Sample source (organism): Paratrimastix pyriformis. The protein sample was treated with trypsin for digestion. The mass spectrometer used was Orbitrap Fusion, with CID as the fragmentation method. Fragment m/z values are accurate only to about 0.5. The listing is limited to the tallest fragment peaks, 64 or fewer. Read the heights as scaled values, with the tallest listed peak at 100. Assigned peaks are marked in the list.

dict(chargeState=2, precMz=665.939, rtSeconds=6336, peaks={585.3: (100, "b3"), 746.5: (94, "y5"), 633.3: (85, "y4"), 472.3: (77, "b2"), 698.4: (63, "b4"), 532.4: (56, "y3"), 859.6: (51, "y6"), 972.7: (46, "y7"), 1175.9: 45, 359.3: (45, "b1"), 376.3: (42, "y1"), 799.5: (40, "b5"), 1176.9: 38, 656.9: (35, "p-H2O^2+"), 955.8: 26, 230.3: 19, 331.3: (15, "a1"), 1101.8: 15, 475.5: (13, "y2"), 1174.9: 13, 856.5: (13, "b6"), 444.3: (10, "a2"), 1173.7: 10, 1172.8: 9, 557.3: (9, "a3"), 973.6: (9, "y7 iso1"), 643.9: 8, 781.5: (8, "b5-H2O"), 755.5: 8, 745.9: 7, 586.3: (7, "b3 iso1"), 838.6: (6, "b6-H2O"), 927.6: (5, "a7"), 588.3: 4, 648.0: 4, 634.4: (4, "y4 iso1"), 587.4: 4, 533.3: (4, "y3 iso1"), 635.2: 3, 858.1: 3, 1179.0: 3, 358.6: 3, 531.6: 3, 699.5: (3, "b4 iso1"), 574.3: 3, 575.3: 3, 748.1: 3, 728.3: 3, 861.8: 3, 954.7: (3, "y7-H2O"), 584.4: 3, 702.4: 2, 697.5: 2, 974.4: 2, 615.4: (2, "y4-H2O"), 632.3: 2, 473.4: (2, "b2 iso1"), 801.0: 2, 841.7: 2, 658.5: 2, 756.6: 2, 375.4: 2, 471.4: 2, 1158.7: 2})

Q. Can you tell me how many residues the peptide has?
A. Peptide length = 8 residues.

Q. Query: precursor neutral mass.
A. 1329.863 Da, which is the difference m/z − 1.00728 multiplied by 2.

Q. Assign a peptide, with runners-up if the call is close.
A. {"[+229.1629]-ELILTGVK[+229.1629]": "high"}

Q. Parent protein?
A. Uncharacterized protein (PAPYR_7483, A0ABQ8UD57), residues 423 to 430.

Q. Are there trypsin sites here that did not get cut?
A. The peptide contains none.